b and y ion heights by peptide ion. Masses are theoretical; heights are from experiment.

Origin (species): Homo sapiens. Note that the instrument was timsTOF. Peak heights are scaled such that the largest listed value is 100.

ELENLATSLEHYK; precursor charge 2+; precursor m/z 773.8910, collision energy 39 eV
{776.394, 100} y6
{576.278, 91} y4
{670.341, 84} b6
{1304.648, 82} y11
{243.134, 66} b2
{447.235, 59} y3
{486.219, 59} b4
{599.304, 54} b5
{858.420, 49} b8
{1100.547, 39} b10
{1175.605, 38} y10
{1061.563, 34} y9
{948.479, 32} y8
{877.441, 28} y7

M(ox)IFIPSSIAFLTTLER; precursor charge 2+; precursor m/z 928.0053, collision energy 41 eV
{408.195, 100} b3
{521.279, 48} b4
{976.517, 32} b9
{261.127, 27} b2
{304.162, 25} y2
{1123.586, 23} b10
{417.246, 21} y3
{619.341, 20} y5
{518.293, 16} y4
{1063.615, 16} y9
{1334.731, 16} y12
{879.493, 15} y7
{732.425, 14} y6
{950.531, 13} y8
{1447.816, 13} y13
{792.396, 12} b7
{705.364, 11} b6
{618.332, 11} b5
{905.480, 11} b8
{1337.717, 10} b12
{1237.679, 9} y11
{1236.670, 8} b11

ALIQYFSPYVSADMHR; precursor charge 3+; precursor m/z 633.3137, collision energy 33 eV
{716.314, 100} y6
{408.195, 76} y7 2+
{538.253, 76} y9 2+
{589.334, 65} b5
{655.303, 56} y11 2+
{558.245, 52} y4
{815.383, 52} y7
{581.769, 47} y10 2+
{736.835, 47} y12 2+
{629.282, 42} y5
{1162.531, 42} y10
{978.446, 31} y8
{800.864, 31} y13 2+
{298.213, 29} b3
{823.435, 25} b7
{443.218, 24} y3
{736.403, 24} b6
{489.727, 24} y8 2+
{1075.499, 20} y9
{426.271, 20} b4
{1472.663, 20} y12
{857.406, 18} y14 2+
{1083.551, 18} b9
{1309.599, 13} y11

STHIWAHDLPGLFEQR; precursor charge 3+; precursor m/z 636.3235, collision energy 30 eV
{423.727, 100} y7 2+
{608.299, 73} b11 2+
{531.262, 68} b9 2+
{846.447, 55} y7
{474.720, 47} b8 2+
{579.289, 41} y4
{749.394, 39} y6
{833.405, 36} b7
{417.206, 35} b7 2+
{692.373, 32} y5
{959.531, 31} y8
{1074.558, 19} y9
{1061.516, 19} b9

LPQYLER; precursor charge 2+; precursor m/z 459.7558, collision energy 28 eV
{580.309, 100} y4
{708.367, 71} y5
{805.420, 51} y6
{339.203, 50} b3
{502.266, 38} b4
{304.162, 35} y2
{417.246, 32} y3
{211.144, 31} b2

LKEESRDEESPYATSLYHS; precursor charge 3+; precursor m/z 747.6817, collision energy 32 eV
{935.908, 100} y16 2+
{429.719, 81} b7 2+
{606.288, 62} y5
{602.278, 53} b10 2+
{519.748, 51} y9 2+
{767.855, 50} b13 2+
{1000.429, 48} y17 2+
{563.264, 44} y10 2+
{707.336, 28} y6
{778.373, 18} y7
{818.378, 18} b14 2+

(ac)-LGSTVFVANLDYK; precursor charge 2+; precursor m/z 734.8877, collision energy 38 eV
{969.504, 100} y8
{401.203, 95} b4
{425.203, 79} y3
{1068.572, 56} y9
{647.340, 47} b6
{822.436, 44} y7
{746.408, 41} b7
{310.176, 40} y2
{723.367, 38} y6
{1169.620, 35} y10
{213.123, 35} b2
{652.330, 30} y5
{538.287, 27} y4
{500.271, 23} b5
{1159.599, 23} b11
{300.155, 22} b3
{817.445, 12} b8

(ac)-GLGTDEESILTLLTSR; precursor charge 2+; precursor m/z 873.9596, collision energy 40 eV
{803.499, 100} y7
{476.283, 87} y4
{262.151, 69} y2
{690.414, 64} y6
{1003.615, 37} y9
{486.219, 36} b5
{944.421, 32} b9
{1376.727, 32} y12
{589.367, 30} y5
{1261.700, 27} y11
{615.262, 27} b6
{916.583, 25} y8
{363.199, 25} y3
{371.193, 25} b4
{1132.657, 21} y10
{1158.552, 20} b11
{831.337, 19} b8
{1384.721, 17} b13
{1057.505, 15} b10
{1477.774, 13} y13
{744.305, 12} b7
{1534.796, 12} y14
{270.145, 11} b3

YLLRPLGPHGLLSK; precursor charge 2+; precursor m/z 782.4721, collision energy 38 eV
{347.229, 100} y3
{1047.610, 92} b9
{546.340, 90} b4
{751.446, 84} y7
{808.468, 84} y8
{756.477, 68} b6
{813.498, 65} b7
{1018.604, 61} y10
{460.313, 60} y4
{234.145, 52} y2
{1330.799, 42} b12

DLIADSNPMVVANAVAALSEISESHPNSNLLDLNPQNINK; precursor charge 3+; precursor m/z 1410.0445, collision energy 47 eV
{729.341, 100} b7
{528.266, 79} b5
{1537.281, 78} y29 2+
{1056.503, 69} b10
{528.278, 63} y9 2+
{1067.530, 57} y19 2+
{940.521, 55} y8
{229.118, 54} b2
{1359.688, 53} y25 2+
{1281.716, 52} y11
{1444.741, 51} y27 2+
{342.202, 51} b3
{615.298, 49} b6
{1411.689, 44} b14
{827.437, 43} y7
{1188.593, 43} y21 2+
{1232.109, 38} y22 2+
{1510.757, 37} b15
{1586.815, 36} y30 2+
{957.435, 34} b9
{1501.763, 34} y28 2+
{1288.651, 33} y23 2+
{1636.349, 33} y31 2+
{1055.548, 32} y9
{1409.223, 32} y26 2+
{1155.571, 31} b11
{261.156, 30} y2
{413.239, 27} b4
{1587.293, 27} b31 2+
{713.394, 23} y6
{1324.170, 23} y24 2+
{1226.609, 23} b12
{1417.187, 14} b28 2+

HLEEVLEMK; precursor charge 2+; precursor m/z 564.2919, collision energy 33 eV
{608.304, 100} b5
{721.388, 64} b6
{380.193, 60} b3
{251.150, 48} b2
{520.280, 39} y4
{407.196, 37} y3
{619.348, 34} y5
{990.518, 34} y8
{877.434, 33} y7
{850.430, 31} b7
{278.153, 25} y2
{748.391, 22} y6
{981.471, 21} b8
{509.235, 17} b4

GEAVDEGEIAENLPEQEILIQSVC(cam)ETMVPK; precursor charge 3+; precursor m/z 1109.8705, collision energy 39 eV
{474.274, 100} y4
{646.323, 71} y11 2+
{787.310, 69} b8
{1291.638, 69} y11
{1428.704, 68} y25 2+
{601.246, 62} b6
{900.395, 62} b9
{472.204, 61} b5
{1214.517, 61} b12
{658.268, 57} b7
{702.865, 57} y12 2+
{244.166, 54} y2
{1178.554, 51} y10
{1553.697, 50} b15
{1001.005, 43} y17 2+
{864.395, 41} y7
{1681.755, 40} b16
{575.322, 38} y5
{971.432, 37} b10
{1327.601, 36} b13
{343.234, 32} y3
{1050.496, 30} y9
{704.365, 29} y6
{963.464, 28} y8
{1100.474, 28} b11
{357.177, 24} b4
{1486.217, 24} y26 2+
{1424.654, 23} b14
{1214.609, 19} y21 2+